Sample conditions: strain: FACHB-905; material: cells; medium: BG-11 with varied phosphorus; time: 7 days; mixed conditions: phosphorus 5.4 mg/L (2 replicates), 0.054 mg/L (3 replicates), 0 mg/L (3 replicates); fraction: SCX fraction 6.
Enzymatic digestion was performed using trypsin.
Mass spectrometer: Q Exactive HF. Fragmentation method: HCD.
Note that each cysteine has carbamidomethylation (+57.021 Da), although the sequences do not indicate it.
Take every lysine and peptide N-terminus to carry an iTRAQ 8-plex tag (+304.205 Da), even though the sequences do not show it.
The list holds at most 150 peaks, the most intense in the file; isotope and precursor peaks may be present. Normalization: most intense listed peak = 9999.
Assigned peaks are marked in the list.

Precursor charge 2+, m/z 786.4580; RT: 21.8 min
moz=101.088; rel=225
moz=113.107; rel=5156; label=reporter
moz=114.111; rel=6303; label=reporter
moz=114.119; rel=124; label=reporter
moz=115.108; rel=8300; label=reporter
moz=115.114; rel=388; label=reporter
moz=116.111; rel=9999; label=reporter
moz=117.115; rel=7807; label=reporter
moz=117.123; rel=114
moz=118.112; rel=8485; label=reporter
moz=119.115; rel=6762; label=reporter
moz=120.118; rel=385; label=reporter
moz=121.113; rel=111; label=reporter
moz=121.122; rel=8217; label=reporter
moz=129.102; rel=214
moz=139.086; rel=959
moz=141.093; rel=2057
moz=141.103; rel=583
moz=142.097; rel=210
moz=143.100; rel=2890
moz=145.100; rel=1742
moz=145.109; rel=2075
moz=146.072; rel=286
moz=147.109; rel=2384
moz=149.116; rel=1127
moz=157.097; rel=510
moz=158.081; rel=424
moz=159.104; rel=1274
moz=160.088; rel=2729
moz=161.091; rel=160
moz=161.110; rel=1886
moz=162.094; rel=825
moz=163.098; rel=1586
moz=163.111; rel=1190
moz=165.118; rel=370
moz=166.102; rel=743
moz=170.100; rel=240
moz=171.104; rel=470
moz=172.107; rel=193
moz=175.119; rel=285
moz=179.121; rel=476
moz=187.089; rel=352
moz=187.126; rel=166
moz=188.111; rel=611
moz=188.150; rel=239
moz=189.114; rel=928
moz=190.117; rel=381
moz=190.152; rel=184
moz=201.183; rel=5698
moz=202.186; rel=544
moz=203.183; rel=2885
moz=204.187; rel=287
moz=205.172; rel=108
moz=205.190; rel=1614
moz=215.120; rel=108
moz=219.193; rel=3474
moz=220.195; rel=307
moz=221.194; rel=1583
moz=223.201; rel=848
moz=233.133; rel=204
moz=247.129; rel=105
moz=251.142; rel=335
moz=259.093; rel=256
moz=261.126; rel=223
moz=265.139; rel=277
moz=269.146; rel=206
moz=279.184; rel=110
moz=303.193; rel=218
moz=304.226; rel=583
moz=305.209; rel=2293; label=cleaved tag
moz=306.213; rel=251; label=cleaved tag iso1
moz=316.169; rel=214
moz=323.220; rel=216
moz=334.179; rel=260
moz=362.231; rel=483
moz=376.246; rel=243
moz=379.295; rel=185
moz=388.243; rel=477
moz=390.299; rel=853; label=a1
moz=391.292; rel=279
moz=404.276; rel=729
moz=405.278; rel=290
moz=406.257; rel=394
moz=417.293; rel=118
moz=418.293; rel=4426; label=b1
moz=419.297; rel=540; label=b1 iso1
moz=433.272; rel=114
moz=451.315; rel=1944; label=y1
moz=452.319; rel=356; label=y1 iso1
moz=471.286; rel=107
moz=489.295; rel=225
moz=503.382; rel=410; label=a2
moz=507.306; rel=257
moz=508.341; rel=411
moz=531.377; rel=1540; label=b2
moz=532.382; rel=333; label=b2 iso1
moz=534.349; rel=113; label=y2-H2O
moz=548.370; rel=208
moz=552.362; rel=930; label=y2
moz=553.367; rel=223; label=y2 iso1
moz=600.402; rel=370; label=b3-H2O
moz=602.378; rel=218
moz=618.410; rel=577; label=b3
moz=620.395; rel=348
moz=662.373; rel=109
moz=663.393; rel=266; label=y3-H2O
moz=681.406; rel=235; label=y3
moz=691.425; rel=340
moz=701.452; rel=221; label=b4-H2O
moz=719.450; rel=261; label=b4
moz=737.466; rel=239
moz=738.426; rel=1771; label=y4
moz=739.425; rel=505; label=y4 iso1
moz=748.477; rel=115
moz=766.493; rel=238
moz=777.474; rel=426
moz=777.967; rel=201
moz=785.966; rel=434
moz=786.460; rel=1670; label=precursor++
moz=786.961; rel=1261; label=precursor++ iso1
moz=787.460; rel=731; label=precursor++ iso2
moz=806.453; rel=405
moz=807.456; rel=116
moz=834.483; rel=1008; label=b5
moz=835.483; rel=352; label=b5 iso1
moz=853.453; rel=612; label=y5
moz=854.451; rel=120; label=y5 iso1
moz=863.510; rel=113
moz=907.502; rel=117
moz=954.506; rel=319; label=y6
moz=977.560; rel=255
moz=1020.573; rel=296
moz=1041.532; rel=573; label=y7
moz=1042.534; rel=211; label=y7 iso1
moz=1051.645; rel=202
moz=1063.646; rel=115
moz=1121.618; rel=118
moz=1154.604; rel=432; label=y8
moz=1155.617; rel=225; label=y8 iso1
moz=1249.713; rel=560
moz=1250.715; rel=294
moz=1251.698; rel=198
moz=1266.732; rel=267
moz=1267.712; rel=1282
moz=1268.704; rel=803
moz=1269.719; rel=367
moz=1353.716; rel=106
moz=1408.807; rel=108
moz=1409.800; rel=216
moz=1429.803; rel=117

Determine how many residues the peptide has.
9 residues in total.

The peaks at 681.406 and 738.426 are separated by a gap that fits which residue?
gap=57.020; residue=glycine (G); residue mass=57.021

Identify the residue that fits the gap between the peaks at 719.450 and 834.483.
The gap amounts to 115.033; the matching residue is asparagine (N) with deamidation at residue mass 115.027.

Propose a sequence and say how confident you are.
LLSTN[+0.9840]GETK
Probability: 99%

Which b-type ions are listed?
b1, b2, b3, b4 and b5.

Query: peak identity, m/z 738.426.
You are looking at y4 at m/z 738.426, which corresponds to the last 4 residues (GETK), charge 1+.

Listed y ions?
y1, y2, y3, y4, y5, y6, y7 and y8.